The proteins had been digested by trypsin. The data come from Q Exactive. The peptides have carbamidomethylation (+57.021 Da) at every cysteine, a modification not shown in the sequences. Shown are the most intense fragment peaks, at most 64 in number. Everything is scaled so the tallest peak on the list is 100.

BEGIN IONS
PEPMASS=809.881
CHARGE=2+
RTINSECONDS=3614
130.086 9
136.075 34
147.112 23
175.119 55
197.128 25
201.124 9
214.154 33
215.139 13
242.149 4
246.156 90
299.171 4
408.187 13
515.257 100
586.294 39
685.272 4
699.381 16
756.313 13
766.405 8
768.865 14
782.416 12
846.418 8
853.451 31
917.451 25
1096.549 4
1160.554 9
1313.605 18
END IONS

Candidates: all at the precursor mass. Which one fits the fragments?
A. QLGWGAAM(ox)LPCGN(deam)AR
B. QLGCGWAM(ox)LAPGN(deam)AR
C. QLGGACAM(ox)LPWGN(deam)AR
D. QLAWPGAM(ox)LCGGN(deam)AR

B: QLGCGWAM(ox)LAPGN(deam)AR. Matched b and y ions: 4 for A, 10 for B, 4 for C and 3 for D.

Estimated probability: 99%
Marked peaks: y1+ = 175.12, a2+ = 214.15, b2+ = 242.15, y2+ = 246.16, b3+ = 299.17, y5+ = 515.26, y6+ = 586.29, b6-NH3+ = 685.27, y7+ = 699.38, b7-NH3+ = 756.31, y8-CH4SO+ = 782.42, y8+ = 846.42, y9-CH4SO+ = 853.45, y9+ = 917.45, y11-CH4SO+ = 1096.55, y11+ = 1160.55, y13-CH4SO+ = 1313.61